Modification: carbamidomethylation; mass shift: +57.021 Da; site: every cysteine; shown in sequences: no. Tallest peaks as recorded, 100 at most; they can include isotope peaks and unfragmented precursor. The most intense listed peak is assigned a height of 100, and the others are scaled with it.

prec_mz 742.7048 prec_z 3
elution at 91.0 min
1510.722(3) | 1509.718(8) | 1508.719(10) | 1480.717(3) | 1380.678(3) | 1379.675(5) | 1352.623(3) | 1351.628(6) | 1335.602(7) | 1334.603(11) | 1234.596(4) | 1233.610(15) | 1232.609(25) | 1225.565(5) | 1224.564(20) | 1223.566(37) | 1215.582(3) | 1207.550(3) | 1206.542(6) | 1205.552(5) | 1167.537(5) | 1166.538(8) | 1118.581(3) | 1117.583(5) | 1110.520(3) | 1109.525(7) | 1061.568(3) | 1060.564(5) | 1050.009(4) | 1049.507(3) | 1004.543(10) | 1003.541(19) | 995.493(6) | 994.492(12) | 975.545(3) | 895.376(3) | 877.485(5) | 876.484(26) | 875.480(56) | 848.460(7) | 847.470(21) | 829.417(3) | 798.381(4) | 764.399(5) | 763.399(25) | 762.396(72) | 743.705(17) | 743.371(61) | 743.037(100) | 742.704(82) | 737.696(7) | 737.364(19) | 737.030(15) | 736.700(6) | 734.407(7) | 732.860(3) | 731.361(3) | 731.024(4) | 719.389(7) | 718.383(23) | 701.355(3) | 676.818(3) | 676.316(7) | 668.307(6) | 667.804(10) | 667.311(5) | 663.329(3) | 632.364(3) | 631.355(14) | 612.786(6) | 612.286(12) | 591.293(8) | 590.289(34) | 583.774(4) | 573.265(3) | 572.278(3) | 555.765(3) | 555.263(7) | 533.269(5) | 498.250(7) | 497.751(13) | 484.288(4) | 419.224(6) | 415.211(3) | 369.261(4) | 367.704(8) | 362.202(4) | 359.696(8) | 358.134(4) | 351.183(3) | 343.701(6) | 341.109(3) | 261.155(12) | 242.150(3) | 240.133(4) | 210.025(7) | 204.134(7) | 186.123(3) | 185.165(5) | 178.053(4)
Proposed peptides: {"VIRDFMIQGGDFEKGNGTGGK": "99%"}
Mods: none
Molecular formula: C96H152N28O31S
Monoisotopic mass: 2225.0899 Da
Precursor error: +1.2 ppm
Organism: Arabidopsis thaliana
Order taken from the database: V1-R3, G20-K21
Assigned peaks:
m/z 743.037: precursor^3+ isotope
m/z 742.704: precursor^3+
m/z 762.396: b6
m/z 743.371: precursor^3+ 2nd isotope
m/z 875.480: b7
m/z 1223.566: y13
m/z 590.289: y7
m/z 876.484: b7 isotope
m/z 763.399: b6 isotope
m/z 1232.609: b11
m/z 718.383: y8
m/z 1224.564: y13 isotope
m/z 1003.541: b8
m/z 737.364: precursor-NH3^3+ isotope
m/z 743.705: precursor^3+ 3rd isotope
m/z 737.030: precursor-NH3^3+
m/z 1233.610: b11 isotope
m/z 631.355: b5
m/z 497.751: y10^2+
m/z 261.155: y3
m/z 612.286: y13^2+
m/z 994.492: y10
m/z 1334.603: y14-NH3
m/z 1508.719: b13
m/z 1004.543: b8 isotope
m/z 667.804: y14-NH3^2+
m/z 591.293: y7 isotope
m/z 1509.718: b13 isotope
m/z 359.696: y8^2+
m/z 1166.538: y12
m/z 737.696: precursor-NH3^3+ 2nd isotope
m/z 204.134: y2
m/z 676.316: y14^2+
m/z 1335.602: y14-NH3 isotope
m/z 1109.525: y11
m/z 719.389: y8 isotope
m/z 498.250: y10^2+ isotope
m/z 734.407: a6
m/z 555.263: y11^2+
m/z 1206.542: y13-NH3
m/z 612.786: y13^2+ isotope
m/z 1351.628: y14
m/z 736.700: precursor-H2O^3+
m/z 668.307: y14-NH3^2+ isotope
m/z 995.493: y10 isotope
m/z 419.224: y5
m/z 1060.564: b9
m/z 877.485: b7 2nd isotope
m/z 533.269: y6
m/z 667.311: y14-H2O^2+
m/z 1117.583: b10
m/z 764.399: b6 2nd isotope
m/z 1379.675: b12
m/z 1225.565: y13 2nd isotope
m/z 1167.537: y12 isotope
m/z 185.165: a2
m/z 1205.552: y13-H2O
m/z 583.774: y12^2+
m/z 362.202: y4
m/z 484.288: b4
m/z 369.261: b3
m/z 358.134: int. QGGD
m/z 798.381: y16^2+
m/z 1480.717: a13
m/z 1110.520: y11 isotope
m/z 632.364: b5 isotope
m/z 676.818: y14^2+ isotope
m/z 829.417: y9-H2O
m/z 1510.722: b13 2nd isotope
m/z 242.150: int. IQ
m/z 1352.623: y14 isotope
m/z 572.278: y7-H2O
m/z 573.265: y7-NH3
m/z 186.123: y2-H2O
m/z 1207.550: y13-NH3 isotope
m/z 1380.678: b12 isotope
m/z 1061.568: b9 isotope
m/z 701.355: y8-NH3
m/z 975.545: a8
m/z 1118.581: b10 isotope
m/z 1215.582: b11-NH3
m/z 415.211: y9-H2O^2+
m/z 351.183: y8-NH3^2+
m/z 732.860: y15^2+
m/z 555.765: y11^2+ isotope

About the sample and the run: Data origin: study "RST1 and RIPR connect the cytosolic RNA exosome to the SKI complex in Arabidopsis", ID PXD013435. organism=Arabidopsis thaliana. Flower buds lysed in Tris/NaCl/Triton buffer; anti-GFP (or anti-HA control) magnetic microbead IP on MACS columns; on-bead elution, trypsin digestion; nanoLC-MS/MS on EASY-nLC 1000 with Q Exactive Plus. The sample: strain: Col-0; material: flower buds. Proteins were cut into peptides with trypsin.